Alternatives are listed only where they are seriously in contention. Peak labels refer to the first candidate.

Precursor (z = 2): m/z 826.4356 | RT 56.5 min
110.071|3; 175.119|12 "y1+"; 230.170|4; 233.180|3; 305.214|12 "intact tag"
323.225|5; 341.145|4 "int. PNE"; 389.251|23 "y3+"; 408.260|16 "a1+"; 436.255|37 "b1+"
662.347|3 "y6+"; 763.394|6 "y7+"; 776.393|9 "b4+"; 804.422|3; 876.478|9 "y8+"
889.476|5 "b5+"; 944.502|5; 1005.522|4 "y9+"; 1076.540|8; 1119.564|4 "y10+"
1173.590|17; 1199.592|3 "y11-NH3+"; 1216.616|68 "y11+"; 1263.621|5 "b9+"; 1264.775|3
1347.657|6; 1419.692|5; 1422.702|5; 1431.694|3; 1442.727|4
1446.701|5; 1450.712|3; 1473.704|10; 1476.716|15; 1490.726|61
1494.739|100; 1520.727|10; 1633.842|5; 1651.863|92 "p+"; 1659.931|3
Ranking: {"(+304.21)-MPNEITSADTIR": "99%"}
PTMs: a TMTpro tag on the N-terminus; Error: -0.3 ppm; Intensity explained: 52%; Backbone bonds with an ion: 8 of 11; Order not fixed by the main ion series: S7-D9, T10-I11

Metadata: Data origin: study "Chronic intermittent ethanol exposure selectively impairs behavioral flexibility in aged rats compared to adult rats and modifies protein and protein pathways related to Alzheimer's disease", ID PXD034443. Sample species: Rattus norvegicus. Conditions of this sample: material: hippocampus; time: aged (70 weeks old at start); tmt mix: ethanol gavage and water gavage rats; fraction: 19. Proteins were subjected to digestion with trypsin. The data come from Q Exactive HF.